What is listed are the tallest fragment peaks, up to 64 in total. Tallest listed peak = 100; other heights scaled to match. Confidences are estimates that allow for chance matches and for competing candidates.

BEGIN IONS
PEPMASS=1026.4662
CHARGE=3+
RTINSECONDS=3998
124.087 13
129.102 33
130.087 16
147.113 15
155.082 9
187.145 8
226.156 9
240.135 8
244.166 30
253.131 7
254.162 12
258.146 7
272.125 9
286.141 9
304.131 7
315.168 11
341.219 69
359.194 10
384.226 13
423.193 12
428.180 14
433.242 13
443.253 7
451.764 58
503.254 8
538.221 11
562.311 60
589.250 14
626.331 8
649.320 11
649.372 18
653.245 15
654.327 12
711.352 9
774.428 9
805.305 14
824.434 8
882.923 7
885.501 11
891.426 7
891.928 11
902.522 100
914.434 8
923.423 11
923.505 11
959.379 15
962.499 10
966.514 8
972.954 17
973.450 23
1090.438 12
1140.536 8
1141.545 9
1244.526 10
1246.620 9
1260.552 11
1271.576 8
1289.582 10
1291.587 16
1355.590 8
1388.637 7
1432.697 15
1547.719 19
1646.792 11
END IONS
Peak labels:
* 129.102 = y1-H2O
* 130.087 = y1-NH3
* 147.113 = y1
* 226.156 = y2-H2O
* 244.166 = y2
* 254.162 = int PR
* 272.125 = int VDG
* 286.141 = int DLG
* 341.219 = y3
* 428.180 = int PSAGD
* 443.253 = y8-NH3^2
* 451.764 = y8^2
* 562.311 = int PRPPN
* 649.372 = y6
* 885.501 = y8-NH3
* 902.522 = y8
* 959.379 = b9-NH3
* 1244.526 = b12-NH3
* 1246.620 = y11
* 1432.697 = y13
* 1547.719 = y14
* 1646.792 = y15
Call: [Carbamyl]-KPSAGDDFDLGDAVVDGENDDPRPPNPPK (0.90)
PTMs: carbamylation on the N-terminus
Chemical formula: C130H197N37O50
Calculated mass: 3076.4010 Da
Protein match: CD99 antigen (CD99, P14209)
Position in protein: 46-74
Taxon: Homo sapiens
Observed mass: 3076.377 Da
Stretches of unproven order: K1-V14, G17-E18, N19-D21, P22-R23, P24-N26

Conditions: The biological material was derived from Homo sapiens. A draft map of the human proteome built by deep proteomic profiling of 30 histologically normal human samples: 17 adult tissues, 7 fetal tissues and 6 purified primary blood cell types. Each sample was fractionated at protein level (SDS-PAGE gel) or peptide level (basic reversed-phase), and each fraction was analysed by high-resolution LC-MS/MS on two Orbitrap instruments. Conditions of this sample: clinical group: histologically normal; time: fetal; material: brain; extract: basic reversed-phase peptide fractionation; method: basic reversed-phase fractionation, LTQ Orbitrap Elite; fraction: 08. Enzyme: trypsin. The fragments were produced by HCD.